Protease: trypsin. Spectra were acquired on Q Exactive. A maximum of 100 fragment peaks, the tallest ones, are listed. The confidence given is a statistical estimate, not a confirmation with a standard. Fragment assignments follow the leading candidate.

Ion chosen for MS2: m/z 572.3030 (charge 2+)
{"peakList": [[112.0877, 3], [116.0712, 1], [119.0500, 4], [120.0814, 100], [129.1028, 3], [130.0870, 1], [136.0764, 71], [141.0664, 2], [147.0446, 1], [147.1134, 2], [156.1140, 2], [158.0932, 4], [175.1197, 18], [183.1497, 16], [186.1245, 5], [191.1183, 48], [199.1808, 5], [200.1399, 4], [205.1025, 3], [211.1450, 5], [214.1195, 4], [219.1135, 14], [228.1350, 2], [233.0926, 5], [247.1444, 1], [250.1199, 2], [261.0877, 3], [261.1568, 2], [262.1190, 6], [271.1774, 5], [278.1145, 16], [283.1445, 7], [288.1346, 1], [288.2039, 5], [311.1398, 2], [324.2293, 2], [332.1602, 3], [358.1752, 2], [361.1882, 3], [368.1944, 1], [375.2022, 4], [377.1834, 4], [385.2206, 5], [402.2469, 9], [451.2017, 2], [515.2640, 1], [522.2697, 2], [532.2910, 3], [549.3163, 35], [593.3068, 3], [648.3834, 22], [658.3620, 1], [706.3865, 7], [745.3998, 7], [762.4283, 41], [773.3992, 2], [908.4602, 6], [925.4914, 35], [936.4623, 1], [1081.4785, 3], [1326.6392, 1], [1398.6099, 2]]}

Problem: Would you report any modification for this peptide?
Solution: No modifications to list.

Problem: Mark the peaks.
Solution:
y1 +R 175.1197
y2 +L 288.2039
y3 +N 402.2469
y4 +F 549.3163
y5 +V 648.3834
y6 +N 762.4283
y7 +Y 925.4914
b2 +AF 219.1135
y1-NH3 158.0932
y2-NH3 271.1774
y3-NH3 385.2206
y4-NH3 532.2910
y6-NH3 745.3998
y7-NH3 908.4602
a2 191.1183
internal NV-CO 186.1245
internal NL-CO 200.1399
internal NV 214.1195
internal NL 228.1350
internal VF 247.1444
internal YN-CO 250.1199
internal FN 262.1190
internal YN 278.1145
internal FY-CO 283.1445
internal FY 311.1398
internal NVF 361.1882
internal YNV 377.1834
Imm-R-NH3 112.0877
Imm-F 120.0814
Imm-Y 136.0764

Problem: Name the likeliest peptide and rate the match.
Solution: AFYNVFNLR
Conf.: confident
Likely interfering peptide: LLPILAFNNK, 2+, precursor 571.85. Ions: y1 147.1134, y2 261.1568, b3 324.2293, y3 375.2022, y4 522.2697, y5 593.3068, y6 706.3865